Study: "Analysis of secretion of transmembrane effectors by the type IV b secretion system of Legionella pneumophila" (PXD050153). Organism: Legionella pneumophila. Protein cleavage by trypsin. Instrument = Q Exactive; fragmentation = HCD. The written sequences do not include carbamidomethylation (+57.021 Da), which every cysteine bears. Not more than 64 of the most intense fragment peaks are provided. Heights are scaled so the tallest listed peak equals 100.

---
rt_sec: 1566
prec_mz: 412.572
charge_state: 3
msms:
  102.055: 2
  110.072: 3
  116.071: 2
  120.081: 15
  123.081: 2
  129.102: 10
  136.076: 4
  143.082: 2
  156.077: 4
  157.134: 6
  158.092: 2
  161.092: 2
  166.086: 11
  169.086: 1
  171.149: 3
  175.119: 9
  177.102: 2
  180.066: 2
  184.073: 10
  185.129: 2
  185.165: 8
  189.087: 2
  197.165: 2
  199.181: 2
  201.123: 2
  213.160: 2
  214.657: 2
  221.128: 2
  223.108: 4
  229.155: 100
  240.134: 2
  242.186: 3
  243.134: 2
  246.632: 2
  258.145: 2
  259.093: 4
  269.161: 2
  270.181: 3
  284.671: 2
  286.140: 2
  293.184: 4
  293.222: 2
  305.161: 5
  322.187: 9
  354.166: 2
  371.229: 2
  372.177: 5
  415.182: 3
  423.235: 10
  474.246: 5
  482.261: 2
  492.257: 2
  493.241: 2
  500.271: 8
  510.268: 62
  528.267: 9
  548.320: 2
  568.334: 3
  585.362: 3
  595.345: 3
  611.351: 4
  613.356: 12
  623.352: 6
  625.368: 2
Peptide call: IKEELISTFR
Probability correct: 99%
Close rivals: none in contention
Elemental formula: C56H94N14O17; Monoisotopic mass: 1234.6921 Da; Matched intensity: 40%; Backbone bonds with an ion: 8 of 9; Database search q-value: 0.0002; Observed mass: 1234.694 Da; Order not fixed by the main ion series: I1-K2
Assigned peaks: 102.055 -> immonium E, 120.081 -> immonium F, 158.092 -> y1-NH3, 175.119 -> y1, 242.186 -> b2, 246.632 -> y4-H2O 2+, 305.161 -> y2-NH3, 322.187 -> y2, 354.166 -> EEL-H2O internal, 371.229 -> b3, 372.177 -> EEL internal, 423.235 -> y3, 482.261 -> b4-H2O, 492.257 -> y4-H2O, 493.241 -> y4-NH3, 500.271 -> b4, 510.268 -> y4, 585.362 -> a5, 595.345 -> b5-H2O, 613.356 -> b5, 623.352 -> y5